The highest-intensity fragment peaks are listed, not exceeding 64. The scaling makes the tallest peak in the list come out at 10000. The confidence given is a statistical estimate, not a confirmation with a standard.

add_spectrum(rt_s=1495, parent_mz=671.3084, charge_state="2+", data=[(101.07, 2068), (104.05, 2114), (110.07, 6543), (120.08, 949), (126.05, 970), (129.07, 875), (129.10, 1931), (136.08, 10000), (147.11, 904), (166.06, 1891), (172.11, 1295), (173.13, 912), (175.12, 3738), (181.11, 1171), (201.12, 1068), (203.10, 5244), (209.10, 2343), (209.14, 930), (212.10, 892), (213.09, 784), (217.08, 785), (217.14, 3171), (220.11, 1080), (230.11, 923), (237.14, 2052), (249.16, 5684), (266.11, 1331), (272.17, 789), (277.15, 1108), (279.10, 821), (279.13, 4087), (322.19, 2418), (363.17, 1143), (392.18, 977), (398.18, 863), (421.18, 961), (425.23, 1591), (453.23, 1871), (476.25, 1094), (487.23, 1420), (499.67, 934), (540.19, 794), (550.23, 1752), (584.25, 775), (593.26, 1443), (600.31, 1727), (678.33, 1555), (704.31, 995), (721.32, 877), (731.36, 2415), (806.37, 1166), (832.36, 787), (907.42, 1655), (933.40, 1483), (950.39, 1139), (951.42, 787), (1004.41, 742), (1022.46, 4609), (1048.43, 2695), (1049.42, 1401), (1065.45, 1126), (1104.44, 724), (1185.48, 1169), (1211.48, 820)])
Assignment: IYDTQK[Carbamyl]EMDR
ID confidence: leaning
Not ruled out: [Carbamyl]-IYDTQKEMDR [doubtful]
Positional isomers that this scan does not fully resolve.
From protein: Cocaine esterase (CES2, O00748) | Location: 356-365 | Protein's organism: Homo sapiens | Precursor neutral mass: 1340.602 Da
Fragment assignments (first sequence): imm. Q 101.07 | imm. M 104.05 | imm. Y 136.08 | y1 175.12 | a2 249.16 | b2 277.15 | b3 392.18 | y3 421.18 | y4 550.23 | b9^2 584.25 | y5-17 704.31 | y5 721.32 | y6-17 832.36 | y7-17 933.40 | y8-17 1048.43 | y8 1065.45 | y9-17 1211.48

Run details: The sample was sourced from Homo sapiens. Sample details: material: saliva. Proteolytic enzyme: trypsin. Spectra were acquired by HCD fragmentation; the instrument was Q Exactive.